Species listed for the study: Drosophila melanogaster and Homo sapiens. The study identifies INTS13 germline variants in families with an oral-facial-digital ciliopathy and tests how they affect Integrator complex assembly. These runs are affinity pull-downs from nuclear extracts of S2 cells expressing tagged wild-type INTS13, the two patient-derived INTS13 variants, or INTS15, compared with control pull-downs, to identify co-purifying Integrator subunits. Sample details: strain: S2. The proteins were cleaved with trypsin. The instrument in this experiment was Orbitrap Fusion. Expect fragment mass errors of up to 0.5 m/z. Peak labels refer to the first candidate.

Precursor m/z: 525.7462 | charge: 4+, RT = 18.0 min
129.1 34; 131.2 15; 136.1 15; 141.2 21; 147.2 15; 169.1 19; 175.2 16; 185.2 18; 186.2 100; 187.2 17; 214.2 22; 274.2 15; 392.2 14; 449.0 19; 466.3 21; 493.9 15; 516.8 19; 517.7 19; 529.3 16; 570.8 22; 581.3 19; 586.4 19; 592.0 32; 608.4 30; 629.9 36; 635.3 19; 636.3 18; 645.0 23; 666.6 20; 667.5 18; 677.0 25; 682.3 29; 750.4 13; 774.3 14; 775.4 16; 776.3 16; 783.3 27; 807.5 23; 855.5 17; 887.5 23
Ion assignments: {"imm. Y": 136.1, "y1": 175.2, "a2": 186.2, "b2": 214.2, "y6^2": 392.2, "y3": 466.3, "y4": 581.3, "y14^3": 592.0, "y10^2": 608.4, "y15^3": 629.9, "y11^2": 677.0, "y5": 682.3, "y12^2": 750.4, "y6": 783.3, "y13^2": 807.5, "y14^2": 887.5}
Proposed peptide: NVLC[Carbamidomethyl]NFHGM[Oxidation]DLTTDKYR (99%)
Molecular formula: C89H138N26O29S2 | Calculated mass: 2098.9564 Da | Precursor error: -0.4 ppm | Matched intensity: 50% | Bonds covered: 11 of 16 | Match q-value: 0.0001 | Neutral mass: 2098.956 Da